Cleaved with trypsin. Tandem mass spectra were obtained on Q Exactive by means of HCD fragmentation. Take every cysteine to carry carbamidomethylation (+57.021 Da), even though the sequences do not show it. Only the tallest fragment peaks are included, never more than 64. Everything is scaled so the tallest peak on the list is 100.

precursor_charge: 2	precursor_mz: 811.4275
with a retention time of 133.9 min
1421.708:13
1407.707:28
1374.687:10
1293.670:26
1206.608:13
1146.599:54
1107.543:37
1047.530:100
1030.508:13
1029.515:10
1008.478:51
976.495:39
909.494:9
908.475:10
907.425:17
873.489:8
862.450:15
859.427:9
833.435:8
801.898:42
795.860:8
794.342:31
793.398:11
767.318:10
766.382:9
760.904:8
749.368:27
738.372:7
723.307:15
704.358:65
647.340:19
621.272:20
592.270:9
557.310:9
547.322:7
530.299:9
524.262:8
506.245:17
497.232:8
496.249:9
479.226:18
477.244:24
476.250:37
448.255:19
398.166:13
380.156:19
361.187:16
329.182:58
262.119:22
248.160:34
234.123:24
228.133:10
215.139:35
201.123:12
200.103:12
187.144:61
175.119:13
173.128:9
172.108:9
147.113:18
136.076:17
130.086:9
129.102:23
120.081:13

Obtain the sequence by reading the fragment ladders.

Since the precursor at m/z 811.4275 has charge 2+, its neutral mass is 1620.840 Da.

Series: y; read from: C-terminus; start: water plus a proton (19.018):
y1 147.113: +128.095 = K
y2 248.160: +101.047 = T
y4 506.245: +258.085 = a mass that would fit E + E
y5 621.272: +115.027 = D
y6 749.368: +128.096 = K
y7 862.450: +113.082 = L/I
y8 976.495: +114.045 = N
y9 1047.530: +71.035 = A
y10 1146.599: +99.069 = V
y11 1293.670: +147.071 = F
y12 1407.707: +114.037 = N
Interval from the last y ion to the full peptide (MH+): 214.14 = a gap, perhaps L/I + T

b ions: N-terminus first, starting mass one proton (1.007):
b2 215.139: +214.132 = a gap, perhaps L/I + T
b3 329.182: +114.043 = N
b4 476.250: +147.068 = F
b(n) 873.489: +397.239 = a gap that this step does not resolve
b(n) 1374.687: +501.198 = a gap that this step does not resolve
MH+ minus water minus the last b ion: 229.15 = a gap, perhaps K + T

Reading, N- to C-terminus: [214.132]NFVANLKD[258.085]TK (unresolved stretches are given as masses). Mass does not tell L from I, so L stands for either.

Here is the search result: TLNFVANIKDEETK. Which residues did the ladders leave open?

214.132 Da is TL, whose residues add up to 214.132.
258.085 Da is EE, whose residues add up to 258.085.
The whole peptide comes to 1620.836 Da, against 1620.840 measured.

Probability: 99%
What each peak is: 147.113 [y1+] | 248.160 [y2+] | 506.245 [y4+] | 621.272 [y5+] | 749.368 [y6+] | 862.450 [y7+] | 976.495 [y8+] | 1047.530 [y9+] | 1146.599 [y10+] | 1293.670 [y11+] | 647.340 [y11++] | 1407.707 [y12+] | 704.358 [y12++] | 760.904 [y13++] | 215.139 [b2+] | 329.182 [b3+] | 476.250 [b4+] | 873.489 [b8+] | 1374.687 [b12+] | 738.372 [b13++] | 129.102 [y1-H2O+] | 130.086 [y1-NH3+] | 1029.515 [y9-H2O+] | 1030.508 [y9-NH3+] | 557.310 [b5-H2O+] | 187.144 [a2+] | 448.255 [a4+] | 228.133 [internal LN] | 234.123 [internal NF-CO] | 262.119 [internal NF] | 361.187 [internal NFV] | 120.081 [F immonium]